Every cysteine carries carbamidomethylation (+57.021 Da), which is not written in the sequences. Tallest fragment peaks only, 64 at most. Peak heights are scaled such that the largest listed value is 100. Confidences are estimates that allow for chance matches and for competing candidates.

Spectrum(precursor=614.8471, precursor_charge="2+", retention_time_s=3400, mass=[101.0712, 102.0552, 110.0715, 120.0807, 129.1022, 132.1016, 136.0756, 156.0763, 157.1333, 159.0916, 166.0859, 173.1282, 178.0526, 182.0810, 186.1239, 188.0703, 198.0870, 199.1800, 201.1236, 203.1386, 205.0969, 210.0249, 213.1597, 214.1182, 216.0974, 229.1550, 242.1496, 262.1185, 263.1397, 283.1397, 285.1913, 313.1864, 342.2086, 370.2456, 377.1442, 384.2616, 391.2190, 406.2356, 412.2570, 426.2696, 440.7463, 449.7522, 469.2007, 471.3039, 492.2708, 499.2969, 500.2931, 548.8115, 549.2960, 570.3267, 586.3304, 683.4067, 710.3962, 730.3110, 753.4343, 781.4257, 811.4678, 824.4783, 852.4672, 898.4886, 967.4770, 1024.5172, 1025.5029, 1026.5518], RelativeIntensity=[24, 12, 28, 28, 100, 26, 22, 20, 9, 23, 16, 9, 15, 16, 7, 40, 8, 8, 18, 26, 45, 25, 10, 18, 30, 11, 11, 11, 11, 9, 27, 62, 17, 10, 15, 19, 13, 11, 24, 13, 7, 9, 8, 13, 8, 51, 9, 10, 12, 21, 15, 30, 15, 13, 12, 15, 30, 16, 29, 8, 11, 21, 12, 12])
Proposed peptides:
1. KAAVEALQSQAL 0.99
Modified residues: none; Monoisotopic mass: 1227.6823 Da; Precursor mass error: -2.2 ppm; Matched intensity: 31%; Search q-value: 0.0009; From protein: Septin-8 (SEPTIN8, Q92599); Residues: 402-413; Organism: Homo sapiens; Observed mass: 1227.680 Da; Specificity: one end was not made by the enzyme; Order taken from the database: K1-V4
Peaks accounted for: y1 +L = 132.1016; y2 +A = 203.1386; b4 = 370.2456; b5 +E = 499.2969; b6 +A = 570.3267; b7 +L = 683.4067; b7²⁺ = 342.2086; b8 +Q = 811.4678; b8²⁺ = 406.2356; b9 +S = 898.4886; b9²⁺ = 449.7522; b10 +Q = 1026.5518; b11²⁺ +A = 549.2960; y3-H2O = 313.1864; b9-H2O²⁺ = 440.7463; AAV internal = 242.1496; imm Q = 101.0712; imm E = 102.0552

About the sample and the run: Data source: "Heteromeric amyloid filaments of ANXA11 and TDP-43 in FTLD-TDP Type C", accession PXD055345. Source organism: Homo sapiens. The sample: material: prefrontal cortex, sarkosyl-insoluble filament extract; clinical group: FTLD-TDP type C; extract: sarkosyl-insoluble, chymotrypsin digest; fraction: 2. Proteins were cut into peptides with chymotrypsin. Setup: Q Exactive Plus, HCD.